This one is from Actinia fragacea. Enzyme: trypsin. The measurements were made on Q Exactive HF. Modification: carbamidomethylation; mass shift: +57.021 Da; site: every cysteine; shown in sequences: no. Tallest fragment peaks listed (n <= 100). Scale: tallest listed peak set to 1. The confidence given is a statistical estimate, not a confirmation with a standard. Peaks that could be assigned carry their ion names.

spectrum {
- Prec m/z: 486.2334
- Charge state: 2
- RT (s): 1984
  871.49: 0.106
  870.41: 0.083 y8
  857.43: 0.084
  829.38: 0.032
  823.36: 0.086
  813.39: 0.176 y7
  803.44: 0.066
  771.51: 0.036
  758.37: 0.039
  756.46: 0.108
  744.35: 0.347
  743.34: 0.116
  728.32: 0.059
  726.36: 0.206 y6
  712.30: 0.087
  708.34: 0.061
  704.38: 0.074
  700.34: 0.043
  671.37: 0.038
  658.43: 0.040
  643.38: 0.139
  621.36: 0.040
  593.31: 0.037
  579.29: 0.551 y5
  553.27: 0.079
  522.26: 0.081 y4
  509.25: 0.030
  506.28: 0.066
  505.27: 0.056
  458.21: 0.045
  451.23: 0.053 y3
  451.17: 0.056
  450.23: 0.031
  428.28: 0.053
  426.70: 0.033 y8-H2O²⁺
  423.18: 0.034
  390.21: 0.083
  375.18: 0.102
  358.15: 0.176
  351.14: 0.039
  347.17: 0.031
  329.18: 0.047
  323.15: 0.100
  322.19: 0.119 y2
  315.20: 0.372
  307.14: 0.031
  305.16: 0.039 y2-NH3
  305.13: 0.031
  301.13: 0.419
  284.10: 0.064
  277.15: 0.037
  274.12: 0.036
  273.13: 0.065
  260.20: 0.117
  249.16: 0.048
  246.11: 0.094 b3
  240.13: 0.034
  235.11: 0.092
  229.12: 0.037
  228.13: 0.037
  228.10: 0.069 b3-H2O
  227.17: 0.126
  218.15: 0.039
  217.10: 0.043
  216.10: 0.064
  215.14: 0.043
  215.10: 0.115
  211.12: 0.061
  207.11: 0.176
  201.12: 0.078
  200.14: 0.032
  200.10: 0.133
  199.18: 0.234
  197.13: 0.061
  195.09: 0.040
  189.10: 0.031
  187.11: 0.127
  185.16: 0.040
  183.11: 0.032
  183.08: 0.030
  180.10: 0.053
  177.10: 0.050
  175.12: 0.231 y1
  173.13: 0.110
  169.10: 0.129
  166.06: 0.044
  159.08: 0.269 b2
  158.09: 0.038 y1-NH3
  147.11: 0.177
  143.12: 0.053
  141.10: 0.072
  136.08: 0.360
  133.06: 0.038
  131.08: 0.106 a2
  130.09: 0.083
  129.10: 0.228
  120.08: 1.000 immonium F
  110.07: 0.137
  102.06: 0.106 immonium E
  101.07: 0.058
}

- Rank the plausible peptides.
  TGSFGAEFR, probability 99%

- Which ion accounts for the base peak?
  m/z 120.08, ion immonium F, the immonium ion of phenylalanine.

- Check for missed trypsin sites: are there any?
  No missed cleavages.

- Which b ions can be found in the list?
  b2 and b3.